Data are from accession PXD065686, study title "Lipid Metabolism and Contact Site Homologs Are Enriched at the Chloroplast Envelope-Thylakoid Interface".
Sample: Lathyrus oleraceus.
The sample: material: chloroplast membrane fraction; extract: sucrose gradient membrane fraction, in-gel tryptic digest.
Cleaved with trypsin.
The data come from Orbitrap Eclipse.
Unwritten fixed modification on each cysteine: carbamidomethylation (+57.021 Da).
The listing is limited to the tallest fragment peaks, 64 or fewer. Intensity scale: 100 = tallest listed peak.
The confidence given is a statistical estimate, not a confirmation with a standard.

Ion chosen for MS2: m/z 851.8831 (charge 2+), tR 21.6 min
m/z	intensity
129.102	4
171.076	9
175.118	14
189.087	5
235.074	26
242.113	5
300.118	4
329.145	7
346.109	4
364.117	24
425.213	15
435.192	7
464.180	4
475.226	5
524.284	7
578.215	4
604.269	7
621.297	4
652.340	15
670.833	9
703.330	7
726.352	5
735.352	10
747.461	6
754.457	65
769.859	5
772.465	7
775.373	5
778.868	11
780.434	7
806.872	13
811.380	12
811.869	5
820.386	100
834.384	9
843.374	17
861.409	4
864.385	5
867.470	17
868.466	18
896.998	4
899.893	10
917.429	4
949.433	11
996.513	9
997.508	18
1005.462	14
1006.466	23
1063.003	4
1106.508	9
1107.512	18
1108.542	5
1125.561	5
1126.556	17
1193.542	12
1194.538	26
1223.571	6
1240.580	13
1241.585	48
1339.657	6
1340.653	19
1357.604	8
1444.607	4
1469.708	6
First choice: M(+15.99)SEVDEESKQVSYR, probability 99%
Mods: oxidation on M1 | Elemental formula: C69H111N19O29S | Matched intensity: 28% | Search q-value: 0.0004 | Stretches of unproven order: M1-S2, S12-Y13
Matched peaks: 171.076 (b2-CH4SO+), 175.118 (y1+), 235.074 (b2+), 300.118 (b3-CH4SO+), 346.109 (b3-H2O+), 364.117 (b3+), 425.213 (y3+), 524.284 (y4+), 578.215 (b5+), 652.340 (y5+), 769.859 (y13-NH3++), 780.434 (y6+), 843.374 (parent-NH3++), 867.470 (y7+), 868.466 (y7+ isotope), 996.513 (y8+), 1108.542 (y9-NH3+), 1125.561 (y9+), 1223.571 (y10-NH3+), 1240.580 (y10+), 1339.657 (y11+)